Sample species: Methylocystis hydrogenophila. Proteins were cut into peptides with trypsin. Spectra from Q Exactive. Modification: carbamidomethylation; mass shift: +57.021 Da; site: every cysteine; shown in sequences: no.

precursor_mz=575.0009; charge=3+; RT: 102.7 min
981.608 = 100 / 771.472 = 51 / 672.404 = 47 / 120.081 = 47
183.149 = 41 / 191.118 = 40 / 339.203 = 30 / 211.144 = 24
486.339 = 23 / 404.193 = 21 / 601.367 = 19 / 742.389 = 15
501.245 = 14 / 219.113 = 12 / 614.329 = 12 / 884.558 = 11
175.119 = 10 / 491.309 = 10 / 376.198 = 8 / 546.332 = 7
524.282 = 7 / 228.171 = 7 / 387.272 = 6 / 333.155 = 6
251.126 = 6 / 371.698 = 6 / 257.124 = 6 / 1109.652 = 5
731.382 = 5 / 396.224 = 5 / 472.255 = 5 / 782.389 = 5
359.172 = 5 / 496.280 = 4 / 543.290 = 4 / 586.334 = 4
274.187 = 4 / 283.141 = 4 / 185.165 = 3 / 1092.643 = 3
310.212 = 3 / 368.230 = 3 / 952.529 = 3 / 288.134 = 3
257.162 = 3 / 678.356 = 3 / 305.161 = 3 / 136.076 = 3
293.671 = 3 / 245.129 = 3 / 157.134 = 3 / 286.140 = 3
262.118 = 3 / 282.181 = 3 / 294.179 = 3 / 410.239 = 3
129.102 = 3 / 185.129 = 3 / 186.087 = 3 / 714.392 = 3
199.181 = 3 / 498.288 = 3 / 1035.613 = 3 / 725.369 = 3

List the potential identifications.
1. AFGGAPIQPLVADVIVR, 0.99

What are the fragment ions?
981.61 is y9 | 771.47 is y7 | 672.40 is y6 | 120.08 is immonium F | 183.15 is int(PI-CO) | 191.12 is a2 | 339.20 is int(PIQ) | 211.14 is int(PI) | 486.34 is y4 | 404.19 is b5 | 601.37 is y5 | 742.39 is b8 | 501.25 is b6 | 219.11 is b2 | 614.33 is b7 | 884.56 is y8 | 175.12 is y1 | 491.31 is y9^2 | 376.20 is a5 | 546.33 is y10-H2O^2 | 387.27 is y3 | 333.16 is b4 | 496.28 is int(PLVAD) | 586.33 is a7 | 274.19 is y2 | 283.14 is int(GGAP) | 1092.64 is y10-NH3 | 310.21 is int(PLV) | 952.53 is b10 | 257.16 is y2-NH3 | 305.16 is a4 | 286.14 is int(VAD) | 262.12 is int(FGG) | 282.18 is int(API) | 410.24 is int(APIQ) | 186.09 is int(GGA) | 714.39 is a8

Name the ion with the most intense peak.
The signal at m/z 981.608 is annotated y9: the last 9 residues (PLVADVIVR), charge 1+.

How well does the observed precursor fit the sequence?
m/z calculated: 575.0016. Resulting error: -1.1 ppm.

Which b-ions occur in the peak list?
b2, b4, b5, b6, b7, b8 and b10.